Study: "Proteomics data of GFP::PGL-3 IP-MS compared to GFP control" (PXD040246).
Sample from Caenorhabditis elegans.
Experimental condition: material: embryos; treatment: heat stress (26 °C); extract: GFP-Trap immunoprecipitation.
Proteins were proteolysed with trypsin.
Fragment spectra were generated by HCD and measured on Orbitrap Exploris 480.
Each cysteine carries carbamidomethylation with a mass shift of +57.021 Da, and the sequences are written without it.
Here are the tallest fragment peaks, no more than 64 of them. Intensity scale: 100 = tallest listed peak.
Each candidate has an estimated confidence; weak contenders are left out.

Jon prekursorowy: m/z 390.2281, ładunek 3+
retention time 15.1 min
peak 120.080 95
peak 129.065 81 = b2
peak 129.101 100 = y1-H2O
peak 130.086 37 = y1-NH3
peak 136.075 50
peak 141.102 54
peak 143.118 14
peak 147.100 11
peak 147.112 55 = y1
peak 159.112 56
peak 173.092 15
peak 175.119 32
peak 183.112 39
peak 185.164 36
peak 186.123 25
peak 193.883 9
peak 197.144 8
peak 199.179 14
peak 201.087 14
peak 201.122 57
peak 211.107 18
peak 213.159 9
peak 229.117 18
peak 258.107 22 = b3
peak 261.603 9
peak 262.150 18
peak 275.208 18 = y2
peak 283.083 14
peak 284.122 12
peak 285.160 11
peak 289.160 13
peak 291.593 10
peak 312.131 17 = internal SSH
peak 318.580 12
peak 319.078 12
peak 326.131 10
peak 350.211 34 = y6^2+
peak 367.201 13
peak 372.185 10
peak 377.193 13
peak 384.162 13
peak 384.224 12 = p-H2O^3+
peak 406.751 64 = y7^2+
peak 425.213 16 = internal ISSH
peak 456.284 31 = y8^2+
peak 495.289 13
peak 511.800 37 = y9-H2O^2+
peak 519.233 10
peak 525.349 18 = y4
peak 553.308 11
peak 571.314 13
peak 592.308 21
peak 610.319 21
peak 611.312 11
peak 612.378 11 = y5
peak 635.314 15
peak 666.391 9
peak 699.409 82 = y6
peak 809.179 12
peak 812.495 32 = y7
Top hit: GAEVISSHLKK
Match confidence: confident
Close rivals: -
Calculated monoisotopic mass: 1167.6612 Da
Mass error: +1.1 ppm
Intensity explained: 43%
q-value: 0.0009
Taxon: Caenorhabditis elegans
Stretches of unproven order: G1-A2, H8-L9